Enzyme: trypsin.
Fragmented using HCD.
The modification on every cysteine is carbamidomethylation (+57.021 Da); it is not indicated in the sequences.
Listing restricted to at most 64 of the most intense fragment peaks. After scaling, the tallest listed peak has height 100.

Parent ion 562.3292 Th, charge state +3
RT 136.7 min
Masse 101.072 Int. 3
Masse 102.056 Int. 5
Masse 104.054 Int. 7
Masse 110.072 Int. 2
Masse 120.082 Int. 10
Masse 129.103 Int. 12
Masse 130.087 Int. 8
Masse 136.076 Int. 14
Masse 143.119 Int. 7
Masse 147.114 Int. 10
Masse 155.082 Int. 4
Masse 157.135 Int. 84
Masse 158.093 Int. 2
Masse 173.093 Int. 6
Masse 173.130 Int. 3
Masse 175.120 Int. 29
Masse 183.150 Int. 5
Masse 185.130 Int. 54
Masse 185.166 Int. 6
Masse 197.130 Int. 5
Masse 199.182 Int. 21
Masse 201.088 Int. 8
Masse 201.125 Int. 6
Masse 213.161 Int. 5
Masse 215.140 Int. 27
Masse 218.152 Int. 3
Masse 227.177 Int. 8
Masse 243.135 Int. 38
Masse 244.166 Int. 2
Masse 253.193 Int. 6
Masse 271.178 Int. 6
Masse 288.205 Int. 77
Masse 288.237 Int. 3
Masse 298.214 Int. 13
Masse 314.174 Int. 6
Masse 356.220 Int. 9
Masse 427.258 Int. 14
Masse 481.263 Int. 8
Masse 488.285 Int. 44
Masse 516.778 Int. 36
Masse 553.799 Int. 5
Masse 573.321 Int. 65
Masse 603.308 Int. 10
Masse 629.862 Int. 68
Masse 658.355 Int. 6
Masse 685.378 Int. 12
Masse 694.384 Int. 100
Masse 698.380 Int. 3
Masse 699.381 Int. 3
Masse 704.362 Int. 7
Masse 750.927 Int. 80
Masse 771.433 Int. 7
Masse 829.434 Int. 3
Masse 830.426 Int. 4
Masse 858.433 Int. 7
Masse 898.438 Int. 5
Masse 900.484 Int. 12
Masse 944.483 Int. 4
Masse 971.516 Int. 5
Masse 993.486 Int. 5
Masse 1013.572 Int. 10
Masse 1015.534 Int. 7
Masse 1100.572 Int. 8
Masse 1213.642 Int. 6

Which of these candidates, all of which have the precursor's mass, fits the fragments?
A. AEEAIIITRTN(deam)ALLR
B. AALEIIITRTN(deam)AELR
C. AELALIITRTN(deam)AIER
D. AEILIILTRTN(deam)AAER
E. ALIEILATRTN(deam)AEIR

Answer: E

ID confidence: 99%
Ion assignments: 694.384 = y12(2+) | 157.135 = a2 | 750.927 = y13(2+) | 288.205 = y2 | 629.862 = y11(2+) | 573.321 = y10(2+) | 185.130 = b2 | 488.285 = y4 | 243.135 = int IE | 516.778 = y9(2+) | 175.120 = y1 | 215.140 = int IE-28 | 199.182 = int LI-28 | 427.258 = b4 | 298.214 = b3 | 685.378 = y12-18(2+) | 603.308 = y5 | 356.220 = int LIE | 227.177 = int LI | 201.088 = int AE | 481.263 = y8(2+) | 704.362 = y6 | 271.178 = y2-17 | 314.174 = int AEI | 173.093 = int AT | 102.056 = E immonium | 944.483 = y8-17 | 155.082 = int AT-18 | 158.093 = y1-17